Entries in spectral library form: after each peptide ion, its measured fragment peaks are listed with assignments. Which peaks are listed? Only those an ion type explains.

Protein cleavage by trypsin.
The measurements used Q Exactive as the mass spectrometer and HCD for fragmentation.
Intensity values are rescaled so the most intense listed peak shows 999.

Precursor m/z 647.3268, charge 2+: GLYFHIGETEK
110.0716 54 imm H
120.0812 999 imm F
129.1026 86 y(1)-H2O
130.0865 92 y(1)-NH3
136.0760 37 imm Y
143.1182 178 a(2)
147.1131 184 y(1)
306.1812 112 a(3)
334.1777 45 b(3)
407.2103 18 y(7)++
563.2693 45 y(5)
618.3048 18 b(5)
676.3582 40 y(6)
813.4103 58 y(7)
960.4811 105 y(8)
1123.5356 38 y(9)
Estimated probability: 99%

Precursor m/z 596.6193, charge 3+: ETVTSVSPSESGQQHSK
102.0554 146 a(1)
110.0718 228 imm H
129.1027 204 y(1)-H2O
130.0861 84 y(1)-NH3
147.1132 142 y(1)
203.1030 141 a(2)
213.0872 387 b(2)-H2O
231.0976 189 b(2)
234.1459 148 y(2)
266.1495 99 int(VSP-H2O)
270.1450 218 int(VTS-H2O)
274.1401 84 int(SVS)
284.1594 81 int(VSP)
288.1539 71 int(VTS)
312.1557 209 b(3)-H2O
371.2035 85 y(3)
375.1879 95 int(TSVS)
401.1655 62 int(SPSE)
413.2067 171 b(4)-H2O
494.2322 95 y(9)++
533.7506 93 y(10)-H2O++
542.7554 999 y(10)++
577.2657 114 y(11)-H2O++
586.2712 734 y(11)++
635.8056 110 y(12)++
679.3220 202 y(13)++
684.3450 142 y(6)
729.8474 194 y(14)++
771.3755 290 y(7)
900.4227 128 y(8)
987.4487 231 y(9)
1084.5035 591 y(10)
1171.5326 252 y(11)
Estimated probability: 99%

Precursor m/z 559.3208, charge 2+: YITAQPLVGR
101.0712 101 imm Q
136.0760 759 imm Y
175.1190 116 y(1)
232.1407 79 y(2)
249.1601 747 a(2)
277.1549 222 b(2)
301.1531 67 int(TAQ)
360.1902 60 b(3)-H2O
378.2024 71 b(3)
431.2294 48 b(4)-H2O
524.3203 43 y(5)-NH3
541.3481 681 y(5)
652.3836 54 y(6)-NH3
669.4065 195 y(6)
740.4434 226 y(7)
841.4899 999 y(8)
Estimated probability: 99%

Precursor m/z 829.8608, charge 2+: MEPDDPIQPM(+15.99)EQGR
101.0715 55 imm Q
104.0537 62 imm M
175.1200 43 y(1)
233.0959 198 a(2)
261.0890 248 b(2)
536.2681 174 y(9)++
588.1981 42 b(5)
669.3347 385 y(6)-CH4SO
691.3051 56 y(12)-NH3++
699.8198 546 y(12)++
733.3290 999 y(6)
797.3876 70 y(7)-CH4SO
861.3900 287 y(7)
974.4691 65 y(8)
1007.5276 221 y(9)-CH4SO
1071.5262 488 y(9)
1334.6283 41 y(12)-CH4SO
1398.6310 193 y(12)
Estimated probability: 99%

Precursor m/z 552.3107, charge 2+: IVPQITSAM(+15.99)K
101.0713 45 imm Q
129.1026 261 y(1)-H2O
130.0865 94 y(1)-NH3
147.1132 157 y(1)
185.1652 425 a(2)
213.1600 148 b(2)
294.1482 32 y(2)
339.2052 72 int(PQI)
365.1849 17 y(3)
388.7022 45 y(7)-H2O++
414.2357 300 y(8)-CH4SO++
437.2322 17 y(8)-H2O++
437.7227 125 y(8)-NH3++
446.2344 999 y(8)++
452.2188 62 y(4)
535.2528 39 y(5)-H2O
598.3198 38 int(PQITSA)
602.3525 115 y(6)-CH4SO
666.3508 342 y(6)
730.4072 46 y(7)-CH4SO
777.3801 44 y(7)-NH3
794.4136 98 y(7)
827.4634 233 y(8)-CH4SO
891.4628 364 y(8)
Estimated probability: 99%